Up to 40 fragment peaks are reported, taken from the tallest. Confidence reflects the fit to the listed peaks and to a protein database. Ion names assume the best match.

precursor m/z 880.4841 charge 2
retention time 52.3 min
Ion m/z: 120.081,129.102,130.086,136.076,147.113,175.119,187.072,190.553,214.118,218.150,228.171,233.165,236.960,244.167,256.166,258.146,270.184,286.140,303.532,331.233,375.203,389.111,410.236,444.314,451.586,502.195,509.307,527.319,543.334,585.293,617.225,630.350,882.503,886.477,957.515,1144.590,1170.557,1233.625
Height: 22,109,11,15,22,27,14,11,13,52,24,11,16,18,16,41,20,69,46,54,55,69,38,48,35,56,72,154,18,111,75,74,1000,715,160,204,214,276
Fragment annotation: 120.081 imm. F; 129.102 y1-H2O; 130.086 y1-NH3; 147.113 y1; 187.072 b2; 218.150 y2; 258.146 a3; 286.140 b3; 331.233 y3; 444.314 y4; 509.307 b5-H2O; 527.319 b5; 585.293 b10++
Likeliest peptide: [Formyl]-SAVKLEQEQQFLIAK
Reliability: 85%
Modified residues: formylation on the N-terminus; Elemental formula: C79H130N20O25; Calculated monoisotopic mass: 1758.9516 Da; Precursor error: +1.2 ppm; Matched intensity: 20%; Bonds covered: 8 of 14; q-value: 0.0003; Stretches of unproven order: S1-A2, K4-L5, E6-Q10

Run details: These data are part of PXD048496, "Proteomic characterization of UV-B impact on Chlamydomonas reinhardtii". Derived from Chlamydomonas reinhardtii. Protease for the digest: trypsin. Tandem mass spectra were obtained on Q Exactive HF.